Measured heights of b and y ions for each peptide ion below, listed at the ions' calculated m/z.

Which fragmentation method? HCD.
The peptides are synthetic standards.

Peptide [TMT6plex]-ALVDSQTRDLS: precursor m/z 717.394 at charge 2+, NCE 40
301.207 899 b1
414.291 609 b2
490.262 80 y4
513.360 370 b3
550.817 160 b8++
591.310 100 y5
608.330 480 b9++
628.387 999 b4
715.419 509 b5
719.368 100 y6
806.400 779 y7
843.477 340 b6
921.427 100 y8
944.525 60 b7
1020.496 110 y9
1133.580 120 y10

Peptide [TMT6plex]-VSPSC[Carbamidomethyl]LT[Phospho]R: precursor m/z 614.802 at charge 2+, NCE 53
175.119 619 y1
329.239 759 b1
416.271 999 b2
513.323 50 b3
600.355 240 b4
760.386 30 b5

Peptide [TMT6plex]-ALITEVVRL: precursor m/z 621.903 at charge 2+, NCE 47
132.102 20 y1
288.203 150 y2
301.207 999 b1
387.271 70 y3
414.291 979 b2
486.340 190 y4
527.375 589 b3
615.382 40 y5
628.423 410 b4
716.430 170 y6
757.466 699 b5
829.514 170 y7
856.534 140 b6
942.598 60 y8

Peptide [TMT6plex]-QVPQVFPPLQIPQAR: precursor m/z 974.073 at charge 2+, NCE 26
358.229 250 b1
457.297 999 b2
471.267 125 y4
781.477 125 b5
928.545 375 b6
1019.600 500 y9
1166.668 125 y10
1490.848 749 y13

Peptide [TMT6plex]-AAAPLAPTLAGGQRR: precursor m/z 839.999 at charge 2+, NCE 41
175.119 539 y1
301.207 599 b1
331.220 20 y2
372.244 999 b2
443.282 759 b3
478.275 10 y9++
513.794 20 y10++
540.334 90 b4
570.336 10 y11++
618.862 40 y12++
644.359 10 y6
653.418 250 b5
724.456 230 b6
752.943 40 b14++
922.556 20 b8
955.543 50 y9
1026.580 20 y10
1035.640 10 b9
1106.677 20 b10
1236.717 60 y12
1307.754 20 y13

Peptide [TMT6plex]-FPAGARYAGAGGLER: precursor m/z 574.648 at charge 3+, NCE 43
175.119 999 y1
304.162 60 y2
377.239 739 b1
415.248 120 b6++
417.246 30 y3
496.779 20 b7++
525.278 20 y10++
531.289 190 y5
532.298 60 b8++
545.328 190 b3
560.809 160 b9++
589.307 50 y12++
596.327 70 b10++
602.350 410 b4
624.826 170 y13++
653.349 410 b12++
659.347 470 y7
673.352 609 y14++
709.891 60 b13++
730.384 400 y8
774.412 90 b14++
893.448 330 y9
1305.690 20 b12

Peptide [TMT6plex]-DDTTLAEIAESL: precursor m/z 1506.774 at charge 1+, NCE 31
345.197 80 b1
460.224 250 b2
561.272 80 b3
662.319 270 b4
775.404 440 b5
846.441 490 b6
975.483 999 b7
1088.567 470 b8
1159.604 270 b9
1288.647 230 b10
1375.679 70 b11

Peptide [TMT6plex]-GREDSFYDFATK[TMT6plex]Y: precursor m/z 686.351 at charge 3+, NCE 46
182.081 50 y1
222.150 70 b2++
286.671 150 b3++
344.185 999 b4++
387.701 220 b5++
443.293 30 b2
461.235 90 b6++
539.339 190 y2
542.767 30 b7++
572.335 80 b3
600.280 250 b8++
640.387 150 y3
673.814 20 b9++
687.362 320 b4
711.424 100 y4
774.394 70 b5
858.492 20 y5
921.463 40 b6
1199.553 40 b8

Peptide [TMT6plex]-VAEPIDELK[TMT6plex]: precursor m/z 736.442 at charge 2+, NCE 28
329.239 500 b1
376.276 350 y1
400.276 300 b2
489.360 190 y2
529.318 999 b3
618.402 569 y3
733.429 120 y4
739.455 80 b5
854.482 420 b6
943.566 889 y6
983.525 160 b7
1072.609 100 y7
1096.609 110 b8
1143.646 350 y8

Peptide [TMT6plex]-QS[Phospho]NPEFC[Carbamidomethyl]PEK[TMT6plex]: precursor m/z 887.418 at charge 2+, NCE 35
358.229 559 b1
376.276 609 y1
505.318 50 y2
525.227 30 b2
568.286 30 y7++
602.371 999 y3
639.270 50 b3
762.402 420 y4
865.365 30 b5
909.470 280 y5
1012.434 40 b6
1038.513 60 y6
1135.566 539 y7
1249.608 140 y8